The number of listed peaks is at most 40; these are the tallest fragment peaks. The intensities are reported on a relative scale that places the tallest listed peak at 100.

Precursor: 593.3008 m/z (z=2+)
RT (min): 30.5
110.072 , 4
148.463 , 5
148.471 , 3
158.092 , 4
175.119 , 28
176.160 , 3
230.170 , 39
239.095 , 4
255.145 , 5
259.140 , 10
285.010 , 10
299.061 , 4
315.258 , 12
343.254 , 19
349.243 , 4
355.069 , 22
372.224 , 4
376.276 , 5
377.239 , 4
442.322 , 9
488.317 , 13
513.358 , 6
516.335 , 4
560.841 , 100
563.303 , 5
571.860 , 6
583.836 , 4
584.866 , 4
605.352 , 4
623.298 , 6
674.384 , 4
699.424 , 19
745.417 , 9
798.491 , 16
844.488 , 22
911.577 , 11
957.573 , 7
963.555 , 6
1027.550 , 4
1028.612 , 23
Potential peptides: {"(tmt)-AFDGYMPR": 0.90}
Chemical formula: C51[13C]4H81N12[15N]O14S
Precursor error: +1.6 ppm
Bond coverage: 2 of 7
From protein: Uncharacterized protein (DQK91_06440, A0A6P1ZLH9)
Position in protein: 31-38
Precursor neutral mass: 1184.587 Da
Order taken from the database: A1-D3, G4-P7
Matched peaks: 175.119: y1 +R | 623.298: y5 | 563.303: b3 +(tmt)-AFD | 158.092: y1-NH3 | 255.145: y2-NH3 | 230.170: cleaved tag
Likely co-fragmented peptide: (tmt)-IVAGEVITR (2+), giving 442.322: b2 | 488.317: y4 | 513.358: b3 | 674.384: y6 | 699.424: b5 | 745.417: y7 | 798.491: b6 | 844.488: y8 | 911.577: b7

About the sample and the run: The sample was obtained from Oceanidesulfovibrio marinus. Experimental condition: run type: fraction series; strain: CS1; material: cells. Peptides were generated by digestion with trypsin. The fragmentation method was HCD, and the measurements were made on Q Exactive Plus.